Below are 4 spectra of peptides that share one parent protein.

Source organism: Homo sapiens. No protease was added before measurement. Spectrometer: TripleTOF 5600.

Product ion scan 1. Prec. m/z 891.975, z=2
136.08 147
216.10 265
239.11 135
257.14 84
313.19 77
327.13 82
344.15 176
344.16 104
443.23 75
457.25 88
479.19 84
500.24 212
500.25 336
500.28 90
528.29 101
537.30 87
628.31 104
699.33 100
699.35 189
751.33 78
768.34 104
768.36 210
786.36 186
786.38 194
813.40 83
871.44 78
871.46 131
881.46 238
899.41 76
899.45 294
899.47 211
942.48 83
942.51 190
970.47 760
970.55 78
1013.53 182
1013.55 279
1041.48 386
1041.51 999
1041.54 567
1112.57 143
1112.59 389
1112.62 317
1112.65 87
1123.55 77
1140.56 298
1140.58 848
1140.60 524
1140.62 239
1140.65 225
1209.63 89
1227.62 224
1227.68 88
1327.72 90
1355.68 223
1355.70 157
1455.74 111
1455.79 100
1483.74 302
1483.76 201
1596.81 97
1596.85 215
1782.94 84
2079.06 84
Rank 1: RDLDQASLAAVSQQLAP (99%)
Peaks accounted for:
500.25: b4
628.31: b5
699.35: b6
786.38: b7
899.47: b8
1041.54: b10
1140.60: b11
1227.62: b12
1355.70: b13
1483.74: b14
1596.85: b15
768.36: b7-18
881.46: b8-18
1209.63: b12-18
1112.62: a11
1782.94: p
313.19: int QLA
457.25: int SQQL

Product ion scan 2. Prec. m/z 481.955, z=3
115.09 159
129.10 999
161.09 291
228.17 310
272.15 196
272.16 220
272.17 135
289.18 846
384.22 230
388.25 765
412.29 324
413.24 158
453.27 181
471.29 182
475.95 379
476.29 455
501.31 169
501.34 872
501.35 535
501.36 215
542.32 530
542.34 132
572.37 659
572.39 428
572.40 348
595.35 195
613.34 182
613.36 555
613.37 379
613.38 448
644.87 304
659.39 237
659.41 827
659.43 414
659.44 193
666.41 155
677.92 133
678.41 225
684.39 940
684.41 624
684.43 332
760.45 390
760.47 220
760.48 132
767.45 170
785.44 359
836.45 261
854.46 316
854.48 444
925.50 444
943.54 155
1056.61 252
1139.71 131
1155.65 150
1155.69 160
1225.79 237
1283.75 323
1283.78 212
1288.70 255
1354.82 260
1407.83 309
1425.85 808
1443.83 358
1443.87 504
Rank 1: AAKSIAAATSALVKAA (99%)
Peaks accounted for:
161.09: y2
289.18: y3
388.25: y4
501.34: y5
572.37: y6
659.41: y7
760.45: y8
471.29: b5
542.32: b6
613.37: b7
684.41: b8
785.44: b9
943.54: b11
1056.61: b12
1155.69: b13
1283.78: b14
1354.82: b15
272.16: y3-17
678.41: y15-17^2+
453.27: b5-18
595.35: b7-18
666.41: b8-18
767.45: b9-18
384.22: b9-18^2+
854.48: b10-18
925.50: b11-18
115.09: a2
475.95: p-18^3+
228.17: int VK
412.29: int ALVK

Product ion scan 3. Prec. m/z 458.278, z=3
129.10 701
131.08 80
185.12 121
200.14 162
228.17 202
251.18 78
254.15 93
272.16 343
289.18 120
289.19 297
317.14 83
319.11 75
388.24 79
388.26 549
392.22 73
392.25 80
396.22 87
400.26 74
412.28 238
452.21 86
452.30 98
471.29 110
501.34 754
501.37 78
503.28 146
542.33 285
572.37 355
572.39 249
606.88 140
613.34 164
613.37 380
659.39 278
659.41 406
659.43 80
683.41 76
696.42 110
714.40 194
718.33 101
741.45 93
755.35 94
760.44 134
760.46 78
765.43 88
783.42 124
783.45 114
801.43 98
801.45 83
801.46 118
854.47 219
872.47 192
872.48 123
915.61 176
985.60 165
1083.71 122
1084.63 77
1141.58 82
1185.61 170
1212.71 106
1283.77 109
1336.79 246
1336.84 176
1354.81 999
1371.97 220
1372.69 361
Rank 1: AKSIAAATSALVKAA (99%)
Peaks accounted for:
289.19: y3
388.26: y4
501.34: y5
572.37: y6
659.41: y7
760.46: y8
200.14: b2
400.26: b4
471.29: b5
542.33: b6
613.37: b7
714.40: b8
801.45: b9
872.48: b10
1084.63: b12
1212.71: b13
606.88: b13^2+
1283.77: b14
272.16: y3-17
783.42: b9-18
392.22: b9-18^2+
854.47: b10-18
228.17: int VK

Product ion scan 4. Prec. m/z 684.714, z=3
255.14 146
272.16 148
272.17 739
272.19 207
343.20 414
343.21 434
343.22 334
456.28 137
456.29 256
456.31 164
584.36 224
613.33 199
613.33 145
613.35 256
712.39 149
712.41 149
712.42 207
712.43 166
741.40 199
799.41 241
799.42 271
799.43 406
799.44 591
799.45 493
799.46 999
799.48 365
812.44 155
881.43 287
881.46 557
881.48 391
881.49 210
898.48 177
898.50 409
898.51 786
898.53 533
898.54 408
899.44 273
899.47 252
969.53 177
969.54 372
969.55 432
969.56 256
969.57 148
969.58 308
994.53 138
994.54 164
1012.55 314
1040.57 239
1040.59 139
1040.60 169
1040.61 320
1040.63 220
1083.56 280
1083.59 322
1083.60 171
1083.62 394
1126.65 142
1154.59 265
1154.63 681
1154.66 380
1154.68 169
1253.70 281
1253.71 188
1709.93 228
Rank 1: LRDLDQASLAAVSQQLAPR (99%)
Peaks accounted for:
272.17: y2
343.21: y3
456.29: y4
584.36: y5
712.41: y6
799.44: y7
898.51: y8
969.55: y9
1040.59: y10
613.33: b5
741.40: b6
812.44: b7
899.47: b8
1012.55: b9
1083.59: b10
1154.63: b11
1253.70: b12
1709.93: b16
255.14: y2-17
881.49: y8-17
881.46: b8-18
994.53: b9-18

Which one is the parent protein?
Talin-1 (TLN1, Q9Y490).